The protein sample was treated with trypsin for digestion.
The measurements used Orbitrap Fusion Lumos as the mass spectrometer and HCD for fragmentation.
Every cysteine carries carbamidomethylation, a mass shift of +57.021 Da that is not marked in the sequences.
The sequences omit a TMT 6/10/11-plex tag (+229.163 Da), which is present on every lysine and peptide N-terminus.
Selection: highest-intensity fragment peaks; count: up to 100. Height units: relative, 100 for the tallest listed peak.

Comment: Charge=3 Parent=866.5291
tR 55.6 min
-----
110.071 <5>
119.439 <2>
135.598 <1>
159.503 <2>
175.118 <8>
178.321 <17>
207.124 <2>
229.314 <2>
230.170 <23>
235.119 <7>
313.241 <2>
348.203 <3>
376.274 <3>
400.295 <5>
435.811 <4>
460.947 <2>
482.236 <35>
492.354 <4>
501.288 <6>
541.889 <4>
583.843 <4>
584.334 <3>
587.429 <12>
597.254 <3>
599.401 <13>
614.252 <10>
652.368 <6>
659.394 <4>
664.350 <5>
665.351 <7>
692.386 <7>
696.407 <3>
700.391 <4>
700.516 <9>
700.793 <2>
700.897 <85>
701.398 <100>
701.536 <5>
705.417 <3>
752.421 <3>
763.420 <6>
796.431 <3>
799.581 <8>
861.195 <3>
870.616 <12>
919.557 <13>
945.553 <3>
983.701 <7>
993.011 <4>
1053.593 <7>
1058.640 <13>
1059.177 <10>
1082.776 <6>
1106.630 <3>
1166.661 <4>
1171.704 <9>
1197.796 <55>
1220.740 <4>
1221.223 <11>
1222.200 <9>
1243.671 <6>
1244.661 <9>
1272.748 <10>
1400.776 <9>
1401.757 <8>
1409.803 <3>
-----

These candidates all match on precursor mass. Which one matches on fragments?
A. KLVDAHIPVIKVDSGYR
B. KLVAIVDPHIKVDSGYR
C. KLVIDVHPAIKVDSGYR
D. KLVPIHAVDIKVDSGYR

Candidate B.

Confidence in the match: very strong, 99%
Ions assigned: 175.118 y1, 482.236 y4, 597.254 y5, 1053.593 y7, 1166.661 y8, 583.843 y8 2+, 652.368 y9 2+, 1400.776 y10, 700.897 y10 2+, 587.429 b1, 700.516 b2, 799.581 b3, 400.295 b3 2+, 870.616 b4, 435.811 b4 2+, 983.701 b5, 492.354 b5 2+, 1082.776 b6, 541.889 b6 2+, 1197.796 b7, 599.401 b7 2+, 692.386 y10-NH3 2+, 207.124 int. PH-CO, 235.119 int. PH, 348.203 int. PHI, 659.394 int. KVDS, 919.557 int. PHIKVD, 110.071 imm(H), 230.170 intact tag, 701.398 y10 2+ isotope